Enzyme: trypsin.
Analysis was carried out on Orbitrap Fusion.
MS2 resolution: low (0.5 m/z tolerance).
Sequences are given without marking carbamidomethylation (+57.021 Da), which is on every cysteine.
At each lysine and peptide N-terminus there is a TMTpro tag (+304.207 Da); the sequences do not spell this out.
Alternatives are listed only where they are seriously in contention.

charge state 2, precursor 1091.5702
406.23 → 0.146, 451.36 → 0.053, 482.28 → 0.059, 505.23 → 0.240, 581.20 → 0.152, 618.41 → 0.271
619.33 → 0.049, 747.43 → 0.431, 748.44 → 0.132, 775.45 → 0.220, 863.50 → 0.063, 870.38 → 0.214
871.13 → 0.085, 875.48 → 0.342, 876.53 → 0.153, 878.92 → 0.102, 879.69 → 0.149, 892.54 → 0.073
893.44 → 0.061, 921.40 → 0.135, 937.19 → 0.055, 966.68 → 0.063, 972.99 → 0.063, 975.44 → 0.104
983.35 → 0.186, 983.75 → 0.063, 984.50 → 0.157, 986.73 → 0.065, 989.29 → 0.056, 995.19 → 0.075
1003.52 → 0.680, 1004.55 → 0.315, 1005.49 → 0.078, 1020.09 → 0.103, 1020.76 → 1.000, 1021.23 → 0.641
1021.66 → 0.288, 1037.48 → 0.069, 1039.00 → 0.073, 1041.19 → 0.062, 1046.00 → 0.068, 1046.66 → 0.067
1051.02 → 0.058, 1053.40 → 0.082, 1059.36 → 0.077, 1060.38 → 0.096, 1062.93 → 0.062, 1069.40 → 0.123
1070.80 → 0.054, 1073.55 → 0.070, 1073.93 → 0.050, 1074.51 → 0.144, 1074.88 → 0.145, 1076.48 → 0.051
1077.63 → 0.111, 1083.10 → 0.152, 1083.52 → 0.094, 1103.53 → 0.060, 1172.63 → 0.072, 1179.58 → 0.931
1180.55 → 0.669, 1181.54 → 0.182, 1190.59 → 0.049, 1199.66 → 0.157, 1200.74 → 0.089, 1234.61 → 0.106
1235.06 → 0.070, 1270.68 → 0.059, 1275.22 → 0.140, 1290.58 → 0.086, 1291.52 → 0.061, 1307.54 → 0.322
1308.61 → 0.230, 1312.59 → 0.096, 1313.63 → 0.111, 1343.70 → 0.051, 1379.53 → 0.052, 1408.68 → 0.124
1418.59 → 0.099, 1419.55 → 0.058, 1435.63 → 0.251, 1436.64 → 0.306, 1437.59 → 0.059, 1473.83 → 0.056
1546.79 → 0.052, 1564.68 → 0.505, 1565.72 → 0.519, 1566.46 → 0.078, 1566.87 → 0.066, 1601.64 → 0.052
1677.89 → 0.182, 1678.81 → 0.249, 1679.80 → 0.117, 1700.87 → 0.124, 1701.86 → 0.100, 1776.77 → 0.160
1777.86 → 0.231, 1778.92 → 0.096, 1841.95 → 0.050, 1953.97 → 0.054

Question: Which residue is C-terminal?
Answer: Arginine, R.

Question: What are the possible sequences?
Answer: TVIEQQPVLCEVFCR (confidence 99%)

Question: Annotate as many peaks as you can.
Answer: 406.23 b1, 482.28 y3, 505.23 b2, 581.20 y4, 618.41 b3, 619.33 b3 M+1, 747.43 b4, 748.44 b4 M+1, 870.38 y6, 875.48 b5, 876.53 b5 M+1, 983.35 y7, 1003.52 b6, 1004.55 b6 M+1, 1083.52 b7-NH3, 1179.58 y9, 1180.55 y9 M+1, 1199.66 b8, 1200.74 b8 M+1, 1290.58 y10-NH3, 1291.52 y10-NH3 M+1, 1307.54 y10, 1308.61 y10 M+1, 1418.59 y11-NH3, 1419.55 y11-NH3 M+1, 1435.63 y11, 1546.79 y12-H2O, 1564.68 y12, 1565.72 y12 M+1, 1677.89 y13, 1700.87 b12, 1701.86 b12 M+1, 1776.77 y14

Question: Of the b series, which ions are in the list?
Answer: b1, b2, b3, b4, b5, b6, b8 and b12.